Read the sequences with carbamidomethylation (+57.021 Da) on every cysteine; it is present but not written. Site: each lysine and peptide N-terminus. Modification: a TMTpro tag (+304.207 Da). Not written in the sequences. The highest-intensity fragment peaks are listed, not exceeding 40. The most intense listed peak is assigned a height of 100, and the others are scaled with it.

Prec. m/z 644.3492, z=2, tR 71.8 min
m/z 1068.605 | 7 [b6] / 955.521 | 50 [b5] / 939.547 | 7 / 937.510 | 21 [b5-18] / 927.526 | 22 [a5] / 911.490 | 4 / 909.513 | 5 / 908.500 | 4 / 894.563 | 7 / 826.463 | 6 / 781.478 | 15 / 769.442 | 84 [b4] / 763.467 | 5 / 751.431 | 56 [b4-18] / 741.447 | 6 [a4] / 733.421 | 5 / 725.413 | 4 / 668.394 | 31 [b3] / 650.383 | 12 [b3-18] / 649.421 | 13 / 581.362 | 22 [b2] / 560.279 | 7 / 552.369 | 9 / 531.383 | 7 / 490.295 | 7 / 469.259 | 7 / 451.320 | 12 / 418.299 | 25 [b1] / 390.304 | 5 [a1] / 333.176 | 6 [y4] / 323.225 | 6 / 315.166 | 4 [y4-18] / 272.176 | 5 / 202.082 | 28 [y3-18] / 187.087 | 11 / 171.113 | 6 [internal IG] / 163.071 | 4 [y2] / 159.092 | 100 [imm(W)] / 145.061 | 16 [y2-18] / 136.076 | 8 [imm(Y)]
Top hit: LYSTWIGGS (0.99)
PTMs: only the fixed ones
Calculated mass: 1286.6831 Da
Precursor error: +0.5 ppm
Matched intensity: 78%
Cleavages seen: 7 of 8
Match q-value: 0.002
Specificity: one end was not made by the enzyme
Order not shown by the fragments: G8-S9

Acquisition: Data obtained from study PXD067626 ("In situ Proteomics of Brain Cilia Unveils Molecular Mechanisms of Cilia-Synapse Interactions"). Organism(s): Mus musculus. Conditions of this sample: extract: streptavidin-enriched biotinylated proteins; fraction: fraction 9. The protease used was trypsin. Fragmentation: HCD.